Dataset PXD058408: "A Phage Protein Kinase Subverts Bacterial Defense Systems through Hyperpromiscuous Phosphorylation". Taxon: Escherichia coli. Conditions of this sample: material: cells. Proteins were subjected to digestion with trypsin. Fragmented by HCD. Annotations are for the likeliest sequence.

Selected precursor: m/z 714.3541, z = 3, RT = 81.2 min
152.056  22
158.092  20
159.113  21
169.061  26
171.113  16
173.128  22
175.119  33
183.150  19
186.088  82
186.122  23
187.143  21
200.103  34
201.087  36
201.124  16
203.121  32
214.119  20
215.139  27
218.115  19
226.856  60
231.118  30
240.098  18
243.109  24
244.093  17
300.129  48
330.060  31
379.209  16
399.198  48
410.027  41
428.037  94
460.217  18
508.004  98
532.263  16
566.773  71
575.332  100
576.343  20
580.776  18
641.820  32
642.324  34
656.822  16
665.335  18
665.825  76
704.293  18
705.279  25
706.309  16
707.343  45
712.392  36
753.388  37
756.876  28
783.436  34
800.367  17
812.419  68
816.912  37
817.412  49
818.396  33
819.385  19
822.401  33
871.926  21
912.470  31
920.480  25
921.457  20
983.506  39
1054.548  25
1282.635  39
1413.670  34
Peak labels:
175.119,y1 +R
379.209,y3 +GF
575.332,y5 +PV
712.392,y6 +H
783.436,y7 +A
912.470,y8 +E
983.506,y9 +A
1054.548,y10 +A
1282.635,y13 +GGN
641.820,y13²⁺
1413.670,y14 +M
707.343,y14²⁺
756.876,y15²⁺ +V
822.401,y16²⁺ +M
871.926,y17²⁺ +V
921.457,y18²⁺ +V
186.088,b2 +NA
300.129,b3 +N
399.198,b4 +V
169.061,b2-NH3
158.092,a2
243.109,internal GNA
642.324,y13²⁺ 13C
Putative peptide: NANVVMVMGGNAAEAHPVGFR
Confidence in the match: 0.99
Modified residues: none
Elemental formula: C91H145N29O27S2
Monoisotopic mass: 2140.0306 Da
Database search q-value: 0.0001
Organism: Escherichia coli
Neutral mass: 2140.040 Da
Residues whose order the peaks leave open: N1-A2, G9-N11, P17-V18, G19-F20